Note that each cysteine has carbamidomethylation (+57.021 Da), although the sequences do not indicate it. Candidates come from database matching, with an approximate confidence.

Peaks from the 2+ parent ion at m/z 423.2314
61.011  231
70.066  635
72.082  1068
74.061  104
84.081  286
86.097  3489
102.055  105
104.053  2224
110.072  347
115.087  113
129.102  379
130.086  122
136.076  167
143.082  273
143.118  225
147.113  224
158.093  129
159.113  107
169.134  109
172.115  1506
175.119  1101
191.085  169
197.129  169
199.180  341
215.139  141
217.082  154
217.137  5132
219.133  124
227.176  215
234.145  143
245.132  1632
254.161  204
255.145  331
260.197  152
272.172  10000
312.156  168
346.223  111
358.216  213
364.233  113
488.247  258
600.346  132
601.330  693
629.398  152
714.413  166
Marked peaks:
175.119  y1 +R
272.172  y2 +P
488.247  y4 +TD
601.330  y5 +L
714.413  y6 +L
245.132  b2 +ML
358.216  b3 +L
158.093  y1-NH3
254.161  y2-H2O
255.145  y2-NH3
217.137  a2
197.129  int. LT-H2O
199.180  int. LL-CO
215.139  int. LT
217.082  int. TD
227.176  int. LL
70.066  imm(P)
74.061  imm(T)
86.097  imm(L/I)
104.053  imm(M)
Peptide call: MLLTDPR
Chance of being right: 0.99
Calculated mass: 844.4477 Da; Error: +0.7 ppm; Matched intensity: 81%; Bond coverage: 5 of 6; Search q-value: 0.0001; Measured neutral mass: 844.448 Da

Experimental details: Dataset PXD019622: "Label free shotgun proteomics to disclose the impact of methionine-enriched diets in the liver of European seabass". The sample was obtained from Dicentrarchus labrax. Experimental condition: material: liver; time: 85 days of feeding. Protease for the digest: trypsin. The peptides were measured on Q Exactive.